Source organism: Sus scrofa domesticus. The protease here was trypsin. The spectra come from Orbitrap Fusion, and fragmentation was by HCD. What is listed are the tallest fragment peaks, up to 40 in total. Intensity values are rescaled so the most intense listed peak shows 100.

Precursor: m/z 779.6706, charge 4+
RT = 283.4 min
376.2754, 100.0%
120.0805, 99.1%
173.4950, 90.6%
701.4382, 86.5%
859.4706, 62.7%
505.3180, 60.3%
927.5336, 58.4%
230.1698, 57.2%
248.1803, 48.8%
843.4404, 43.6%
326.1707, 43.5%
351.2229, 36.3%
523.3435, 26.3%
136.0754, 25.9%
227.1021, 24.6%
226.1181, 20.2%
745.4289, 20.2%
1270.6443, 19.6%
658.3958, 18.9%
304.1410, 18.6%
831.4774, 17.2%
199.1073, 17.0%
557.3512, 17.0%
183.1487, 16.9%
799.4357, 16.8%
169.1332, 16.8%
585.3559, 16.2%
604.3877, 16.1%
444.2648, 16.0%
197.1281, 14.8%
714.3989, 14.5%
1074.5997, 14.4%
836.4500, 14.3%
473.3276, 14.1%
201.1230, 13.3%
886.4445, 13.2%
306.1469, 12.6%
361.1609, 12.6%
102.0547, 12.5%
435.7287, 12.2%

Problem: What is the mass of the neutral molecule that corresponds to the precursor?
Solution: The value is 3114.653 Da, the product of (m/z − 1.00728) and 4.

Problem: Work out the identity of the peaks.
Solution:
376.2754,y1
505.3180,y2
604.3877,y3
701.4382,y4
351.2229,y4^2
927.5336,y6
1074.5997,y7
444.2648,b2
557.3512,b3
658.3958,b4
745.4289,b5
859.4706,b6
1270.6443,b10
831.4774,a6
169.1332,internal-PV-28
197.1281,internal-PV
199.1073,internal-EP-28
226.1181,internal-PQ
227.1021,internal-EP
326.1707,internal-PLD
102.0547,Imm-E
120.0805,Imm-F
230.1698,cleaved tag

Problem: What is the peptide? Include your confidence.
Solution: (+229.16)-VDLTSNPQGEPLDVSFLFPEPVEK(+229.16)
Estimated confidence: 0.99

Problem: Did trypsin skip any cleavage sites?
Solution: No missed sites.

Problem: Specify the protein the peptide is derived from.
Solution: Fetuin B (FETUB, F1SFI6), residues 323 to 346; the same sequence is also encoded elsewhere (other genes: 1).

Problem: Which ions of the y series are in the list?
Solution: y1, y2, y3, y4, y6 and y7.

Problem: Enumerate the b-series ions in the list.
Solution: b2, b3, b4, b5, b6 and b10.